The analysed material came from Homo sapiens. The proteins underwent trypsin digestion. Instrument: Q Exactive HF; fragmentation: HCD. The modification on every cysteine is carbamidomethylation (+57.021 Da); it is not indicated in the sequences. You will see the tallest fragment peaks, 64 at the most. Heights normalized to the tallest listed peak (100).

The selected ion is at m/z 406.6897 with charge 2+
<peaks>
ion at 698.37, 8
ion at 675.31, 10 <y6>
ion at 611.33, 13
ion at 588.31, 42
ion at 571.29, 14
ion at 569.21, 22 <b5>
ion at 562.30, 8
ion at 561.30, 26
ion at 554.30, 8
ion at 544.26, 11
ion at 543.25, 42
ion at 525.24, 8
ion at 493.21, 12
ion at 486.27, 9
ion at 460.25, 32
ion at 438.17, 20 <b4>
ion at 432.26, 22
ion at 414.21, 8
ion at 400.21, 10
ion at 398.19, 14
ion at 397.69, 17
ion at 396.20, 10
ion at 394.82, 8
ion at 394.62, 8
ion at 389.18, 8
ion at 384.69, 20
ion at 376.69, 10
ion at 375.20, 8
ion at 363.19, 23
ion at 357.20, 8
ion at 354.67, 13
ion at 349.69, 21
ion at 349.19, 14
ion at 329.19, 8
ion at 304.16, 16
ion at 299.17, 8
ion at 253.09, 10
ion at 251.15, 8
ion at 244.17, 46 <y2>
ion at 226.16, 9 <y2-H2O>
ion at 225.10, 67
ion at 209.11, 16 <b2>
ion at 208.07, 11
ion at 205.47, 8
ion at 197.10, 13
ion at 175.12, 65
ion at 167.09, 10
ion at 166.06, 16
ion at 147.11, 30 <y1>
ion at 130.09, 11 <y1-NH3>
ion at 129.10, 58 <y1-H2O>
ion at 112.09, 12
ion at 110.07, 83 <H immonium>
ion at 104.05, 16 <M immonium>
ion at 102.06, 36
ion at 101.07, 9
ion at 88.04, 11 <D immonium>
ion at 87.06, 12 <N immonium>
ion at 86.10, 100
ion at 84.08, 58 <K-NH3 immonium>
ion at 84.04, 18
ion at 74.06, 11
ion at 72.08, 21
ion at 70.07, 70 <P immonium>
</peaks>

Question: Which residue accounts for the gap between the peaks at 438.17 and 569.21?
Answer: Observed 131.04, residue mass 131.04, matched to methionine (M).

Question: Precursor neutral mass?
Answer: The value is 811.365 Da, the product of (m/z − 1.00728) and 2.

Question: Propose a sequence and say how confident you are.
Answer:
1. HADNMPK	secure, 99%

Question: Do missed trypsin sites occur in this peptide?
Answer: Count: 0.

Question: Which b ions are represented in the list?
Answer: b2, b4 and b5.